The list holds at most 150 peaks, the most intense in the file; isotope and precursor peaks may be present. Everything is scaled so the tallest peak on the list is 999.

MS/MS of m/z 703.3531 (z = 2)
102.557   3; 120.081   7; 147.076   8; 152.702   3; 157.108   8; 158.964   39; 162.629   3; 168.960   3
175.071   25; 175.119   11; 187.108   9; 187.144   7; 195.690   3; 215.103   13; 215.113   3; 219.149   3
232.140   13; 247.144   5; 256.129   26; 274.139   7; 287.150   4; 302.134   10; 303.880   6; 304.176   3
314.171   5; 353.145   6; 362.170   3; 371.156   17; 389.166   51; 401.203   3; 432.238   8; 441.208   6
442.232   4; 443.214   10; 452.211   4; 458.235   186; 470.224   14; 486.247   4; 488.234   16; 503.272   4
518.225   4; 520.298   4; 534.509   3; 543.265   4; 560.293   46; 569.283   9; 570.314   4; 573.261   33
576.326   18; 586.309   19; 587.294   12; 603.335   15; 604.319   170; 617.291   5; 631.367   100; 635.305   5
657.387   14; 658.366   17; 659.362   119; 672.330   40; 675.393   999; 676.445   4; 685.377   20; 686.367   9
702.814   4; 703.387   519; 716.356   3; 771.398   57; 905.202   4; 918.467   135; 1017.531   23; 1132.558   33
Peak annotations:
y_1 175.119
y_2 232.140
y_4 458.235
y_5 573.261
y_6 672.330
y_7 771.398
y_8 918.467
y_9 1017.531
y_10 1132.558
b_2 175.071
b_3 274.139
b_4 389.166
b_5 488.234
b_6 635.305
y_1-H2O 157.108
y_2-NH3 215.113
y_4-NH3 441.208
b_3-H2O 256.129
b_4-H2O 371.156
b_5-H2O 470.224
b_6-H2O 617.291
b_7-H2O 716.356
a_2 147.076
int SVD 302.134
int VDV 314.171
int DVF 362.170
int SVDV 401.203
immonium F 120.081
Assignment: SSVDVFVVDPEGR
Posterior probability: 99%
Alternative assignments: none
Mods: none
Monoisotopic mass: 1404.6885 Da
Explained intensity: 25%
Protein: Putative subtilase family protein (NCAV_0189, A0A2K5AP55)
Protein's organism: Candidatus Nitrosocaldus
Cleavage: one end was not made by the enzyme
Order not fixed by the main ion series: P10-E11

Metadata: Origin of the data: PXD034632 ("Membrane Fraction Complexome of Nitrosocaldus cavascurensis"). Taxonomy: Candidatus Nitrosocaldus cavascurensis. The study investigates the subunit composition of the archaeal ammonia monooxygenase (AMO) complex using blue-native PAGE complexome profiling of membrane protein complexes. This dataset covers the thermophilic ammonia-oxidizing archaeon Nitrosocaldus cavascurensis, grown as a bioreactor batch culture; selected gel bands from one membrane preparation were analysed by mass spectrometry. The sample: material: cell membrane fraction; medium: freshwater medium with 1 mM ammonium chloride and 1 mM pyruvate; setting: bioreactor batch culture at 68 °C, pH 7.0; extract: n-dodecyl-beta-D-maltoside solubilized membrane proteins, blue-native PAGE gel bands. Enzyme used for proteolysis: trypsin. The spectra were recorded on Q Exactive HF. These are deconvoluted peaks, so an ion of higher charge, the precursor included, can appear at its 1+ m/z.